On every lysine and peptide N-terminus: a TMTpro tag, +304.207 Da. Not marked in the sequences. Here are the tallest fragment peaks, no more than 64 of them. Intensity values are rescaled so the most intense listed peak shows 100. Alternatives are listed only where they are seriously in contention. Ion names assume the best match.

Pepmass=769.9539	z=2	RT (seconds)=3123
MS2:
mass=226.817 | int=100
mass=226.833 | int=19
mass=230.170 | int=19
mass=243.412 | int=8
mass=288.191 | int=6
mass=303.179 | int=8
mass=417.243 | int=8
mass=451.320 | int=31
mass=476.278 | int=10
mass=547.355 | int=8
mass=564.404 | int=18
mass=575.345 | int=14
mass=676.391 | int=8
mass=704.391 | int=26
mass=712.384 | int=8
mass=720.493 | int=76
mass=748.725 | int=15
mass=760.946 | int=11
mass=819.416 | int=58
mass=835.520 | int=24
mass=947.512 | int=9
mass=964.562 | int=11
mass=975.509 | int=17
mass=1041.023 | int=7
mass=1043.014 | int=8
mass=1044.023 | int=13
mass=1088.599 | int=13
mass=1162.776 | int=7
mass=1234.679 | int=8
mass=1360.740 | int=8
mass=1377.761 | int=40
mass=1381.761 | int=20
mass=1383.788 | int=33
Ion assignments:
720.493 → y4
819.416 → b5
451.320 → y1
704.391 → b4
835.520 → y5
564.404 → y2
975.509 → b7
575.345 → b3
1088.599 → b8
964.562 → y6
760.946 → p-H2O²⁺
476.278 → b2
947.512 → a7
547.355 → a3
676.391 → a4
Proposed peptide: GNVEN[Deamidated]GVLK, probability 99%
Mods: deamidation on N5
Chemical formula: C55[13C]14H117N13[15N]4O21
Theoretical neutral mass: 1537.8961 Da
Error: -1.9 ppm
Bonds covered: 6 of 8

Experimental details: The protein sample was treated with trypsin for digestion. Run on Orbitrap Fusion Lumos.